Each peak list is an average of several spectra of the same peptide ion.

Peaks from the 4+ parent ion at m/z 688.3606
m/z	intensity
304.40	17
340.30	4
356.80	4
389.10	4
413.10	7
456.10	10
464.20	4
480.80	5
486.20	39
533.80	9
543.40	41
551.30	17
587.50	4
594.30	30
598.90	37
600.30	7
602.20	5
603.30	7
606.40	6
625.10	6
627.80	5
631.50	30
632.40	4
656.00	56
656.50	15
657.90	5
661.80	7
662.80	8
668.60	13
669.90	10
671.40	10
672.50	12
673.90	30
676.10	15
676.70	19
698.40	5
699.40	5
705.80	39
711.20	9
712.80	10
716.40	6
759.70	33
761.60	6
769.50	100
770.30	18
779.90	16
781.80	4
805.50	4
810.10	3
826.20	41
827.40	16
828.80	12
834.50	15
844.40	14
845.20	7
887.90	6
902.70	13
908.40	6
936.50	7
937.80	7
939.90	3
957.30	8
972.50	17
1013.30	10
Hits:
  EKSEQLEQQLQVLLLPKDPDDER: 0.99
Modified residues: none | Formula: C118H196N32O43 | Calculated monoisotopic mass: 2749.4134 Da | Matched intensity: 35% | Backbone bonds with an ion: 8 of 22 | Protein: Peptide chain release factor RF1 (prfA, P0A7I0)
Assigned peaks: y2 (304.40), y5 (631.50), y5 13C (632.40), y11(2+) (656.00), b11(2+) (671.40), b6-NH3 (698.40), y12(2+) (705.80), y13(2+) (769.50), y14(2+) (826.20), b7 (844.40), b8 (972.50)

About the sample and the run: Organism(s): Escherichia coli. Ion dissociation was performed by CID. The fragment scans are low resolution (about ±0.5 m/z).